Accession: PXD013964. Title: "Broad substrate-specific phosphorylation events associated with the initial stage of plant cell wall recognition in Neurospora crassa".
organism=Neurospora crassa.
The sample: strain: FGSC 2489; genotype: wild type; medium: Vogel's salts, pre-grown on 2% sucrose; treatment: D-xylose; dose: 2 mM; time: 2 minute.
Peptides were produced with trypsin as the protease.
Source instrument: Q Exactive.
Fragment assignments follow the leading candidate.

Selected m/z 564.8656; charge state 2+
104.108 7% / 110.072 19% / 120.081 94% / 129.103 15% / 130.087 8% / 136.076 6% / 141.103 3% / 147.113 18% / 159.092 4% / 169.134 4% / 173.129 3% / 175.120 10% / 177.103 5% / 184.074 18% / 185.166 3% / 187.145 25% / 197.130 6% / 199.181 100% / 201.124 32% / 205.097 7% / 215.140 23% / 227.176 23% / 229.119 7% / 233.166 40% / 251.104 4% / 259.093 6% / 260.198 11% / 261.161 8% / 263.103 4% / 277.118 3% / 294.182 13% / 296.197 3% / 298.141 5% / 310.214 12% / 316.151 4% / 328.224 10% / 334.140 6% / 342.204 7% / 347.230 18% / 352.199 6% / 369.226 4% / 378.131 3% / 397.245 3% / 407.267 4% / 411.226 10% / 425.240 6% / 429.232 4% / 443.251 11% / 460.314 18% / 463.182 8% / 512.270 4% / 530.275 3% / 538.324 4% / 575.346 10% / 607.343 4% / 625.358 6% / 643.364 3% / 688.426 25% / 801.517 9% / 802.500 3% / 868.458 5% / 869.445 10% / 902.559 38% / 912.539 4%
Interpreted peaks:
129.103,y1-H2O
130.087,y1-NH3
147.113,y1
199.181,a2
227.176,b2
260.198,y2
298.141,internal DLS-H2O
310.214,b3-H2O
316.151,internal DLS
328.224,b3
342.204,internal LLD
347.230,y3
443.251,internal TLLD
460.314,y4
575.346,y5
688.426,y6
801.517,y7
902.559,y8
Best candidate: LITLLDLSLK
Chance of being right: 0.99
Modified residues: none; Formula: C53H97N11O15; Calculated monoisotopic mass: 1127.7166 Da; Mass error: +0.1 ppm; Bond coverage: 8 of 9; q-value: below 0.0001; Precursor neutral mass: 1127.717 Da